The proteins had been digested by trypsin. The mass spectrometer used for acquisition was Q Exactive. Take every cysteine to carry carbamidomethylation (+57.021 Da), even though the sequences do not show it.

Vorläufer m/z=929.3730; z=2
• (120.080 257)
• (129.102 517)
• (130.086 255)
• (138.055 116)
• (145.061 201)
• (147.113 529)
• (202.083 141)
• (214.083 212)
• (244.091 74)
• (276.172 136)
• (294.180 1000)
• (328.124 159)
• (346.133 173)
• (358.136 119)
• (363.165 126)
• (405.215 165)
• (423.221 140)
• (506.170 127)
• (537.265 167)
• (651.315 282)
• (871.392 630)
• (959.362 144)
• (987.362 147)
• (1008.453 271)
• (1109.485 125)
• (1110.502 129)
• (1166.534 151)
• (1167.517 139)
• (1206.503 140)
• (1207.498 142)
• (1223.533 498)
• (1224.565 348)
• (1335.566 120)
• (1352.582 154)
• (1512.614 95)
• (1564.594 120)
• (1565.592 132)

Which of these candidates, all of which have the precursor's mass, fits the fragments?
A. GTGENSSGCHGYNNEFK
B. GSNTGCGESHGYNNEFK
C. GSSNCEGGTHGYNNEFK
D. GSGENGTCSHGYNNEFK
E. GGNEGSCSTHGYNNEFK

C: GSSNCEGGTHGYNNEFK. The counts of b and y ions that match are 9 for A, 10 for B, 17 for C, 11 for D and 11 for E.

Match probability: 0.99
Ion assignments: 120.080 imm F; 129.102 y1-H2O; 130.086 y1-NH3; 145.061 b2; 147.113 y1; 202.083 internal SN; 214.083 b3-H2O; 244.091 internal NE; 276.172 y2-H2O; 294.180 y2; 328.124 b4-H2O; 346.133 b4; 358.136 internal NNE; 405.215 y3-H2O; 423.221 y3; 506.170 b5; 537.265 y4; 651.315 y5; 871.392 y7; 959.362 a10; 987.362 b10; 1008.453 y8; 1109.485 y9; 1166.534 y10; 1206.503 y11-NH3; 1207.498 y11-NH3 isotope; 1223.533 y11; 1335.566 y12-NH3; 1352.582 y12; 1512.614 y13; 1564.594 b15; 1565.592 b15 isotope